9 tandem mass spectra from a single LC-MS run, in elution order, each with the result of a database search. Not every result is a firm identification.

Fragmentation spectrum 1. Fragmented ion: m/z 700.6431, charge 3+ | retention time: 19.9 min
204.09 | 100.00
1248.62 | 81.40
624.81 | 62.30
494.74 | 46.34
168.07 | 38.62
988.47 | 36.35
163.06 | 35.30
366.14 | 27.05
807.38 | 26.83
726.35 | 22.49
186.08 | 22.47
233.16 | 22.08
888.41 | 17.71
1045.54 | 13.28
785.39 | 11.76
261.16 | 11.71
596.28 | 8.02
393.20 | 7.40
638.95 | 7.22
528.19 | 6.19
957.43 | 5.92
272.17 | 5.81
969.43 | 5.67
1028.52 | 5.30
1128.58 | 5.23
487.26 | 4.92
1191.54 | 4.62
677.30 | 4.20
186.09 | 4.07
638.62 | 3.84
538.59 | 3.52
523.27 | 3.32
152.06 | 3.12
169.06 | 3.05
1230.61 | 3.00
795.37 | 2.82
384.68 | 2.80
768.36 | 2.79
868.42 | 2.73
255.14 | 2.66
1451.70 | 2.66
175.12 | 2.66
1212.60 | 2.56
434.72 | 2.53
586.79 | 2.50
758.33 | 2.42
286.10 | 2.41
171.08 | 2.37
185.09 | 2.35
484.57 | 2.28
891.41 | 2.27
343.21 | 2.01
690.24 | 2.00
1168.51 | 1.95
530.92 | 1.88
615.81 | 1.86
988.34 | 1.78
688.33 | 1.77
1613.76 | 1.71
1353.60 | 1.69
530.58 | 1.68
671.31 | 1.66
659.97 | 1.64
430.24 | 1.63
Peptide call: FLPSN(+1054.37)GSAPR, probability 0.90
PTMs: an N-glycan of composition HexNAc2Hex4 on N5
Theoretical neutral mass: 2098.9053 Da
Precursor error: +1.0 ppm
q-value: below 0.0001
Marked peaks: 175.12 y_1; 272.17 y_2; 343.21 y_3; 430.24 y_4; 487.26 y_5; 688.33 y_7; 785.39 y_8; 393.20 y_8^2+; 261.16 b_2; 255.14 y_2-NH3; 671.31 y_7-NH3; 768.36 y_8-NH3; 384.68 y_8-NH3^2+; 233.16 a_2; 168.07 oxonium HexNAc-2H2O; 186.08 oxonium HexNAc-H2O; 204.09 oxonium HexNAc; 366.14 oxonium HexHexNAc; 484.57 Y2^3+; 523.27 Y0^2+; 528.19 oxonium Hex2HexNAc; 538.59 Y3^3+; 624.81 Y1^2+; 726.35 Y2^2+; 807.38 Y3^2+; 888.41 Y4^2+; 969.43 Y5^2+; 1045.54 Y0; 1248.62 Y1; 1451.70 Y2; 1613.76 Y3; 185.09 PS internal

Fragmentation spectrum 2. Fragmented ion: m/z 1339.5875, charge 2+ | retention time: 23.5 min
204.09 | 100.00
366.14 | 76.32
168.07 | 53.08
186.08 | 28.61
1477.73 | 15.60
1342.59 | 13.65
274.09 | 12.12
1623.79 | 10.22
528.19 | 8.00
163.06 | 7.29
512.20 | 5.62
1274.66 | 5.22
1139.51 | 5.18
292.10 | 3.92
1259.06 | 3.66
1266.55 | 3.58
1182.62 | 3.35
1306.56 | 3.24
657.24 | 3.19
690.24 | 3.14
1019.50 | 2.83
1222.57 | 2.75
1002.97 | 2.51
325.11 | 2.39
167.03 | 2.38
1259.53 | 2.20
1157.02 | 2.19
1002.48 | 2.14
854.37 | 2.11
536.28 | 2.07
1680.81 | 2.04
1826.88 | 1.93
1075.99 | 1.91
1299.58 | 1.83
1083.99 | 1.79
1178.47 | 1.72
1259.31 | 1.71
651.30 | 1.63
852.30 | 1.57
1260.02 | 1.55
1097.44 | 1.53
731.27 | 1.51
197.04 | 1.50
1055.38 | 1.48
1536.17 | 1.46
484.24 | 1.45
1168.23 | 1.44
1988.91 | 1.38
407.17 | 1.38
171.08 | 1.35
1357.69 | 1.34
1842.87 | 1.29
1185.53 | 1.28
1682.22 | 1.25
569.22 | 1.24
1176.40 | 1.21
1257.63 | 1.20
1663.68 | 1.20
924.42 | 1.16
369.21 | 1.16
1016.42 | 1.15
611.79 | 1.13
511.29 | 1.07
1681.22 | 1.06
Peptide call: AAIPSALDTNSSK with an N-glycan of about 1404 Da, composition not settled, probability 0.90
Marked peaks: 536.28 y_5; 651.30 y_6; 1019.50 y_10; 511.29 b_6; 1002.48 y_10-NH3; 168.07 oxonium HexNAc-2H2O; 186.08 oxonium HexNAc-H2O; 204.09 oxonium HexNAc; 366.14 oxonium HexHexNAc; 512.20 oxonium HexHexNAcFuc; 528.19 oxonium Hex2HexNAc; 1002.97 Y4^2+; 1083.99 Y5^2+; 1274.66 Y0; 1477.73 Y1; 1623.79 Y1+Fuc; 1680.81 Y2; 1826.88 Y2+Fuc; 1842.87 Y3; 369.21 AIPS internal; 484.24 PSALD internal

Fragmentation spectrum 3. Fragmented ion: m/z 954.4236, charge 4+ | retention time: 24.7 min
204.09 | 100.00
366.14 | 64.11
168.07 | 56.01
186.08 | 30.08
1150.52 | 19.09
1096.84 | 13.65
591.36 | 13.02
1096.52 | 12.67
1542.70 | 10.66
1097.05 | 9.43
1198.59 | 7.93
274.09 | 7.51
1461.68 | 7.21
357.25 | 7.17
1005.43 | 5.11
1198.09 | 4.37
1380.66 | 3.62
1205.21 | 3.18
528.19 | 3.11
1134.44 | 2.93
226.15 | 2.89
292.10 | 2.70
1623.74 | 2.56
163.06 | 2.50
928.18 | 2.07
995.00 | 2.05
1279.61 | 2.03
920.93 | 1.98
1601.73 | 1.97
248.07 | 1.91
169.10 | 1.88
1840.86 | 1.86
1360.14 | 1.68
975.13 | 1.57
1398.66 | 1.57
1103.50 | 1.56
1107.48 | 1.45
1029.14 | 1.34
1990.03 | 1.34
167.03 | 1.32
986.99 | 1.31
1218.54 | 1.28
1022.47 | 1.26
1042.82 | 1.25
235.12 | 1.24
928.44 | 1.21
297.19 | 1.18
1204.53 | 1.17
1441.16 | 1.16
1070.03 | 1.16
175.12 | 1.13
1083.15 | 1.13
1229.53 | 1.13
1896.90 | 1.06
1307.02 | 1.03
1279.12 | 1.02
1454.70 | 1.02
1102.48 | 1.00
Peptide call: APKPVEMVENSTDPHPIK plus an N-glycan near 1826 Da; its composition is open, probability 0.90
Marked peaks: 357.25 y_3; 591.36 y_5; 169.10 b_2; 297.19 b_3; 1398.66 b_13; 1380.66 b_13-H2O; 168.07 oxonium HexNAc-2H2O; 186.08 oxonium HexNAc-H2O; 204.09 oxonium HexNAc; 366.14 oxonium HexHexNAc; 528.19 oxonium Hex2HexNAc; 995.00 Y0^2+; 1198.09 Y2^2+; 1279.12 Y3^2+; 1360.14 Y4^2+; 1441.16 Y5^2+; 226.15 PK internal; 235.12 PH internal; 1198.59 Y2^2+ 13C; 1279.61 Y3^2+ 13C

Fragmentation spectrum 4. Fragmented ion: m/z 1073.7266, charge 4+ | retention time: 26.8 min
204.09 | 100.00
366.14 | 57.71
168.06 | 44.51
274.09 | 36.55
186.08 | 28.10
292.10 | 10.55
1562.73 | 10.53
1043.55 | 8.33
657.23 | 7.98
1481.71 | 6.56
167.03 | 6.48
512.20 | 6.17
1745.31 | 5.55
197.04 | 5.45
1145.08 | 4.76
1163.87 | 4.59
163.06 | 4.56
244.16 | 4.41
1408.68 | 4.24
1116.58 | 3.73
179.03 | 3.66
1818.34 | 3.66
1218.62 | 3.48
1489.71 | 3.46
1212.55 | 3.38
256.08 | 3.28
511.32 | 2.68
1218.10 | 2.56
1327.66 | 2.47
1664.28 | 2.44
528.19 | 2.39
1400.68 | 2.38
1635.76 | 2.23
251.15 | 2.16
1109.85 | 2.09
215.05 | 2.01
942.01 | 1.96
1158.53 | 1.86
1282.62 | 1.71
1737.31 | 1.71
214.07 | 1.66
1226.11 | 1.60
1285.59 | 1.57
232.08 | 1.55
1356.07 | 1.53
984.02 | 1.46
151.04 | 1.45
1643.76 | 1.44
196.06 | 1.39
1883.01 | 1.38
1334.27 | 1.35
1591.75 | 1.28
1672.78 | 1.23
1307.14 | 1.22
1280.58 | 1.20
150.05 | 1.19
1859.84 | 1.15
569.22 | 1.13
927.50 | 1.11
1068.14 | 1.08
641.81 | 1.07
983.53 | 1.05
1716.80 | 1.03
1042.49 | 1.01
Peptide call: LHINHNNLTESVGPLPK plus an N-glycan near 2409 Da; its composition is open, probability 0.90
Marked peaks: 244.16 y_2; 511.32 y_5; 927.50 y_9; 251.15 b_2; 168.06 oxonium HexNAc-2H2O; 186.08 oxonium HexNAc-H2O; 204.09 oxonium HexNAc; 274.09 oxonium NeuAc-H2O; 292.10 oxonium NeuAc; 366.14 oxonium HexHexNAc; 512.20 oxonium HexHexNAcFuc; 528.19 oxonium Hex2HexNAc; 657.23 oxonium HexHexNAcNeuAc; 942.01 Y0^2+; 1043.55 Y1^2+; 1116.58 Y1+Fuc^2+; 1145.08 Y2^2+; 1218.10 Y2+Fuc^2+; 1226.11 Y3^2+; 1307.14 Y4^2+; 1883.01 Y0

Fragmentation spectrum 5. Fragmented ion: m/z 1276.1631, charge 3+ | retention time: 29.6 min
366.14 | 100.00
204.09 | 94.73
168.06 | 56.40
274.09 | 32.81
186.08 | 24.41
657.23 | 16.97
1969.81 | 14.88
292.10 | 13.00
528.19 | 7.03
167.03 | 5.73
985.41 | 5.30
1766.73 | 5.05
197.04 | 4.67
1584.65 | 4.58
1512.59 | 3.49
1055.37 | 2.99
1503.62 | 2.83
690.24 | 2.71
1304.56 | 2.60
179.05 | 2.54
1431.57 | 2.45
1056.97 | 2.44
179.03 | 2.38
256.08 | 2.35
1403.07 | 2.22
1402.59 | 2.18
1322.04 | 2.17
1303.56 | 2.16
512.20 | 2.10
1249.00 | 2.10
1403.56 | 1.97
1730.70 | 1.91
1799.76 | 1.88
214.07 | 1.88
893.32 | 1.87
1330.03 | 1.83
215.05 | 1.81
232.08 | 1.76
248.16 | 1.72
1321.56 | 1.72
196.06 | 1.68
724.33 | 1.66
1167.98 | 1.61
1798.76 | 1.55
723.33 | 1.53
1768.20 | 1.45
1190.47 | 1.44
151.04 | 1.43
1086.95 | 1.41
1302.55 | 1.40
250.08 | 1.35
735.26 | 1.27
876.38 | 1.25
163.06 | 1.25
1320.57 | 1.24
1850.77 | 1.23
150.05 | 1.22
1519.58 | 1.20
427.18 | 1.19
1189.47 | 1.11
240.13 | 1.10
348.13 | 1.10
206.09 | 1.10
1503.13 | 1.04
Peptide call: unassigned

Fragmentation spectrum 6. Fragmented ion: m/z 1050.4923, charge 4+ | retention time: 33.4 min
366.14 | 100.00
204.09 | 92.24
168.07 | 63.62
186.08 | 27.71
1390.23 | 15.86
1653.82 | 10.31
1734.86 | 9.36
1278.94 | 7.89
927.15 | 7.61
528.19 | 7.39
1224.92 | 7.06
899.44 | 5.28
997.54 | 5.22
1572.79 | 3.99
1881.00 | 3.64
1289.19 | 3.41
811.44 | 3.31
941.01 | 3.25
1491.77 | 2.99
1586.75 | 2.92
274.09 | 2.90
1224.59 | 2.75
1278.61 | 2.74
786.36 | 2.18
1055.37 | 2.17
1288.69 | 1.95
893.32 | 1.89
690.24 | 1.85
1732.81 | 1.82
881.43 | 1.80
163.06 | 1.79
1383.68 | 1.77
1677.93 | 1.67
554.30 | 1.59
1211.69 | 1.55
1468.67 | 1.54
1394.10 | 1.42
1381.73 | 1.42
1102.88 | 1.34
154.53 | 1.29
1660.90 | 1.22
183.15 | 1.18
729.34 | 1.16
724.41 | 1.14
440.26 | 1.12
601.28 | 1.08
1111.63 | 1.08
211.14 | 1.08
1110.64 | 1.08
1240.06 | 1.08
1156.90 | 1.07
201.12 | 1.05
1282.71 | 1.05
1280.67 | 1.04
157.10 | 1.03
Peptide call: GVVTDEQGIPIAN(+1622.58)ATISVSGINHGVK, probability 0.90
PTMs: an N-glycan of composition HexNAc4Hex5 on N13
Theoretical neutral mass: 4197.9422 Da
Precursor error: -0.5 ppm
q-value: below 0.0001
Marked peaks: 440.26 y_4; 554.30 y_5; 724.41 y_7; 811.44 y_8; 997.54 y_10; 1110.64 y_11; 1211.69 y_12; 1282.71 y_13; 1677.93 y_17; 157.10 b_2; 601.28 b_6; 729.34 b_7; 786.36 b_8; 899.44 b_9; 1660.90 y_17-NH3; 881.43 b_9-H2O; 168.07 oxonium HexNAc-2H2O; 186.08 oxonium HexNAc-H2O; 204.09 oxonium HexNAc; 366.14 oxonium HexHexNAc; 528.19 oxonium Hex2HexNAc; 927.15 Y1^3+; 1102.88 Y4^3+; 1156.90 Y5^3+; 1288.69 Y0^2+; 1390.23 Y1^2+; 1491.77 Y2^2+; 1572.79 Y3^2+; 1653.82 Y4^2+; 1734.86 Y5^2+; 183.15 IP-CO internal; 201.12 VT internal; 211.14 IP internal; 1289.19 Y0^2+ 13C

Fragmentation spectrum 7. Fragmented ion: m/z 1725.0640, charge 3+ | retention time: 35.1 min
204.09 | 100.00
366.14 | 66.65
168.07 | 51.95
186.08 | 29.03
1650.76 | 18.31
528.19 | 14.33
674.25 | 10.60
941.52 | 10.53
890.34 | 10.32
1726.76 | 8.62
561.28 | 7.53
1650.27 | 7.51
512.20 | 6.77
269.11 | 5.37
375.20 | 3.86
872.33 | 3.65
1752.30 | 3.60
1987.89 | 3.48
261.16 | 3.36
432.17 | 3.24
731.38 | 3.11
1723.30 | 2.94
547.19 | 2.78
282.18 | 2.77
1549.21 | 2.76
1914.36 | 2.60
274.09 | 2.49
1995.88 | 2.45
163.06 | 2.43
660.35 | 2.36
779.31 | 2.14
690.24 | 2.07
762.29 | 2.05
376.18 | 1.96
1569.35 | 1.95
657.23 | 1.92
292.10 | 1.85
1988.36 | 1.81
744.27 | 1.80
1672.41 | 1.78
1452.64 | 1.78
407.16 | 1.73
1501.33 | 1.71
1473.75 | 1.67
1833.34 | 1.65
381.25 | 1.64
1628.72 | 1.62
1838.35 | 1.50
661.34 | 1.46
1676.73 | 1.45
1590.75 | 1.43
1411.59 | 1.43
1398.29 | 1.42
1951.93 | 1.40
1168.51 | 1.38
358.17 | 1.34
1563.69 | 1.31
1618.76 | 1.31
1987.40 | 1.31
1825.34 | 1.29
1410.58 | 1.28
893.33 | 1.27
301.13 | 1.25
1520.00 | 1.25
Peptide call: no confident match

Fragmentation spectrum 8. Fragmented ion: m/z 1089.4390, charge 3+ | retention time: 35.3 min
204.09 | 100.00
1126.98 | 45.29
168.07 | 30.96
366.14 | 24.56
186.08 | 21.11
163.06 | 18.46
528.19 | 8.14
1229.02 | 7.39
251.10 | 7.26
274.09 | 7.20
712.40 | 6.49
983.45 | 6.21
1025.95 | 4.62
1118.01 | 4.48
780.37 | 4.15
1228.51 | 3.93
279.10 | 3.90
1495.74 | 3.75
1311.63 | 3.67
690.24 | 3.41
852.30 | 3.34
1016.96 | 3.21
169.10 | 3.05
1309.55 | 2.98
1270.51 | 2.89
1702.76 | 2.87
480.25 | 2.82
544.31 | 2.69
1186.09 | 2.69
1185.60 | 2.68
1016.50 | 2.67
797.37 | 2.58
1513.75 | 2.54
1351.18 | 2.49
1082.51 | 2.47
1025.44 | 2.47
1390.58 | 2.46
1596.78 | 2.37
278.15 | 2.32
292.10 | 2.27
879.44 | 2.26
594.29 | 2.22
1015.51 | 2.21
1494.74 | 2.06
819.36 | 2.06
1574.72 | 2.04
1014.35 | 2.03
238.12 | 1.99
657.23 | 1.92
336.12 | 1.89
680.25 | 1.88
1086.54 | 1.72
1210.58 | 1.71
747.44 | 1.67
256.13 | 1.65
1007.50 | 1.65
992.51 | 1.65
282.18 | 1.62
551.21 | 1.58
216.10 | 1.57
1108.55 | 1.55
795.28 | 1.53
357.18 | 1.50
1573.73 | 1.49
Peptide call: DYGSQEDFTQVWNTTMK, glycosylated (about 1216 Da of glycan, composition uncertain), probability 0.90
Marked peaks: 278.15 y_2; 480.25 y_4; 594.29 y_5; 780.37 y_6; 879.44 y_7; 1007.50 y_8; 1108.55 y_9; 279.10 b_2; 336.12 b_3; 551.21 b_5; 680.25 b_6; 795.28 b_7; 1270.51 b_11; 251.10 a_2; 168.07 oxonium HexNAc-2H2O; 186.08 oxonium HexNAc-H2O; 204.09 oxonium HexNAc; 366.14 oxonium HexHexNAc; 528.19 oxonium Hex2HexNAc; 819.36 Y2^3+; 1025.44 Y0^2+; 1126.98 Y1^2+; 1228.51 Y2^2+; 1309.55 Y3^2+; 1390.58 Y4^2+; 216.10 SQ internal; 1025.95 Y0^2+ 13C; 1229.02 Y2^2+ 13C

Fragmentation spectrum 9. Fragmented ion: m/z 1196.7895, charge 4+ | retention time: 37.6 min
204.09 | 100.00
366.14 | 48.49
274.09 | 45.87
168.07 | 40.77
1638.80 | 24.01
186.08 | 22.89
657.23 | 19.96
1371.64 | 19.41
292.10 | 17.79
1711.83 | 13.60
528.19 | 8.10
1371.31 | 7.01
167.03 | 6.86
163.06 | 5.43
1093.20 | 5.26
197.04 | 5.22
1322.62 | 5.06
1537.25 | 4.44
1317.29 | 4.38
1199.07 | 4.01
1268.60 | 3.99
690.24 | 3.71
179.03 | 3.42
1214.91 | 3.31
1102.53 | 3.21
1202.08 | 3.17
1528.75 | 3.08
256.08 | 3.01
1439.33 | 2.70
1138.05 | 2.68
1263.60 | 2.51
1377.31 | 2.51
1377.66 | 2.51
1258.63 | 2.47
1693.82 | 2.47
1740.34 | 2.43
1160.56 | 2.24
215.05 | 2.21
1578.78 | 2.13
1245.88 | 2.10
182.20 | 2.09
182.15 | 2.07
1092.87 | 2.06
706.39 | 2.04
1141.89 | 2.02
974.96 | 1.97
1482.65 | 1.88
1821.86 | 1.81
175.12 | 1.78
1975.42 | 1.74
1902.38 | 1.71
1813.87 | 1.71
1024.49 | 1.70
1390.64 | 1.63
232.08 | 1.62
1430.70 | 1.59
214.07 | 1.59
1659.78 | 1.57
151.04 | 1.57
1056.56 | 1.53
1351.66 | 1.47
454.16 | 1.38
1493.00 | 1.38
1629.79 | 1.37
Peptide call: VNGTWLQAGVVSWGEGC(+57.02)AQPNRPGIYTR carrying about 1711 Da of N-glycan of unsettled composition, probability 0.90
Marked peaks: 175.12 y_1; 706.39 y_6; 974.96 y_17^2+; 1024.49 y_18^2+; 1102.53 y_20^2+; 1138.05 y_21^2+; 1202.08 y_22^2+; 1258.63 y_23^2+; 1351.66 y_24^2+; 1430.70 y_26^2+; 1056.56 y_9-NH3; 168.07 oxonium HexNAc-2H2O; 186.08 oxonium HexNAc-H2O; 204.09 oxonium HexNAc; 274.09 oxonium NeuAc-H2O; 292.10 oxonium NeuAc; 366.14 oxonium HexHexNAc; 528.19 oxonium Hex2HexNAc; 657.23 oxonium HexHexNAcNeuAc; 1092.87 Y1^3+; 1160.56 Y2^3+; 1268.60 Y4^3+; 1322.62 Y5^3+; 1537.25 Y0^2+; 1638.80 Y1^2+; 1740.34 Y2^2+; 1902.38 Y4^2+; 1093.20 Y1^3+ 13C

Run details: Digest: trypsin. Fragmentation: HCD.